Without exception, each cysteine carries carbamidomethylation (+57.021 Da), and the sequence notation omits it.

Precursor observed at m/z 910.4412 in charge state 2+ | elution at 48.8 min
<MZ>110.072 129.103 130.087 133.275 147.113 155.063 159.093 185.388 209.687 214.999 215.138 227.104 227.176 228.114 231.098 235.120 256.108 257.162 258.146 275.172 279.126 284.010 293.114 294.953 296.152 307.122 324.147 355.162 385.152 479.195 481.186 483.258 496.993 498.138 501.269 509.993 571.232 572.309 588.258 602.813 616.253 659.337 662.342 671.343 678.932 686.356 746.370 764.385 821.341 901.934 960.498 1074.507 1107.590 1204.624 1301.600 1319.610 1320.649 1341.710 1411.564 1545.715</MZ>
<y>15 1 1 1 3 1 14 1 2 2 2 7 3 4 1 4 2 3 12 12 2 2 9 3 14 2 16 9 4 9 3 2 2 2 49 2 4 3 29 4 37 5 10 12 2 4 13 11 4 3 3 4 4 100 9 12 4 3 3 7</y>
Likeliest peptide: YEWHPFTISSAPEQK
Est. probability: 99%
Modifications: none
Monoisotopic mass: 1818.8577 Da
Cleavages seen: 10 of 14
Neutral mass: 1818.868 Da
Residues the ladder does not order: Y1-E2, P5-F6, T7-I8, P12-E13
Peak annotations:
* 110.072 = imm. H
* 129.103 = y1-H2O
* 130.087 = y1-NH3
* 147.113 = y1
* 159.093 = imm. W
* 215.138 = TI internal
* 227.104 = PE internal
* 235.120 = HP internal
* 257.162 = y2-H2O
* 258.146 = y2-NH3
* 275.172 = y2
* 293.114 = b2
* 296.152 = WH-CO internal
* 324.147 = WH internal
* 355.162 = PEQ internal
* 479.195 = b3
* 483.258 = y4-H2O
* 501.269 = y4
* 572.309 = y5
* 588.258 = a4
* 602.813 = y11^2
* 616.253 = b4
* 659.337 = y6
* 662.342 = y12-H2O^2
* 671.343 = y12^2
* 746.370 = y7
* 764.385 = y13^2
* 901.934 = precursor-NH3^2
* 960.498 = y9
* 1074.507 = b8
* 1204.624 = y11
* 1301.600 = b11-H2O
* 1319.610 = b11
* 1545.715 = b13

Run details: The sample analysed here came from Homo sapiens. Proteolytic enzyme: trypsin. Method used for fragmentation: HCD.